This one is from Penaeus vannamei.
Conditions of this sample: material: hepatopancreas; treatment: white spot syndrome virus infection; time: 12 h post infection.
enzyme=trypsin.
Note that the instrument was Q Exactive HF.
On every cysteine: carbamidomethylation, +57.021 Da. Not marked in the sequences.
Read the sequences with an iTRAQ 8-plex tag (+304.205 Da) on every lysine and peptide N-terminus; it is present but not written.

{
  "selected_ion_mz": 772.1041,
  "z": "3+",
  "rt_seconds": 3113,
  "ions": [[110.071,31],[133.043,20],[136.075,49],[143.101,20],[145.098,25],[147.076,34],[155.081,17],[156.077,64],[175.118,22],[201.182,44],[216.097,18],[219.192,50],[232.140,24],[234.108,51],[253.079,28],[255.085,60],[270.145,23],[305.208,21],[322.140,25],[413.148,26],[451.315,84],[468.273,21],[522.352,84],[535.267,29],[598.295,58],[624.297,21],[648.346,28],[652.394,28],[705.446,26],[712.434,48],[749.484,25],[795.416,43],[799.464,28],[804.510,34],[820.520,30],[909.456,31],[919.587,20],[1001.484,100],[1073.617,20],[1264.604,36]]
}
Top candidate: DDLFNTNASIVANLAK [confident]
Modified residues: only the fixed ones | Mass error: +5.0 ppm | Matched intensity: 28% | Bonds covered: 9 of 15 | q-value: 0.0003 | From protein: Malate dehydrogenase (C7M84_009706, A0A423T5Y1) | Residues: 115-130 | Observed mass: 2313.290 Da
Ions assigned:
451.315: y(1)
522.352: y(2)
535.267: b(2)
648.346: b(3)
749.484: y(4)
795.416: b(4)
820.520: y(5)
909.456: b(5)
919.587: y(6)
1264.604: b(9)-H2O